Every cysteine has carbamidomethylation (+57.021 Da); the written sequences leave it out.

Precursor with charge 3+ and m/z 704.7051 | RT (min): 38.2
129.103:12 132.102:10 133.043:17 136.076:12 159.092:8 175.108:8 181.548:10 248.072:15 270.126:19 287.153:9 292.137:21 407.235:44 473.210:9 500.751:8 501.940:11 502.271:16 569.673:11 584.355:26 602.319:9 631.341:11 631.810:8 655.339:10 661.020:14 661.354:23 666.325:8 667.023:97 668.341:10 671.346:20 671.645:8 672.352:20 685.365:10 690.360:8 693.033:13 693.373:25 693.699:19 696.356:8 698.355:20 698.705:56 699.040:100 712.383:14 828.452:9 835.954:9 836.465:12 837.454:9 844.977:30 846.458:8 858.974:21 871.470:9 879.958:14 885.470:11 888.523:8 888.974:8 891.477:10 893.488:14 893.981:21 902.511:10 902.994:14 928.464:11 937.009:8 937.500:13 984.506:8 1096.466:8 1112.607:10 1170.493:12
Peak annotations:
y1 +I 132.10
y2 +C 292.14
y6 672.35
y8 +RG 885.47
y10 +KV 1112.61
b7++ 500.75
b11-NH3++ 712.38
b14-NH3++ 858.97
a2 287.15
precursor-H2O+++ 698.71
precursor-NH3+++ 699.04
imm(C(cam)) 133.04
imm(W) 159.09
Top candidate: QWQRNMRKVRGPPVSCI
Confidence in the match: strong, 90%
Elemental formula: C90H150N32O23S2
Bond coverage: 5 of 16
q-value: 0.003
From protein: Lactotransferrin (LTF, P02788)
Protein positions: 40-56
Taxon: Homo sapiens
Neutral mass: 2111.093 Da

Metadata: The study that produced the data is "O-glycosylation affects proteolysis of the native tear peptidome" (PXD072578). The specimen is from Homo sapiens. The sample: material: tear fluid; extract: endogenous peptides (10 kDa filtrate). Keep in mind that nobody digested this sample with a protease before measuring it. The mass spectrometer used was Orbitrap Eclipse, with HCD as the fragmentation method.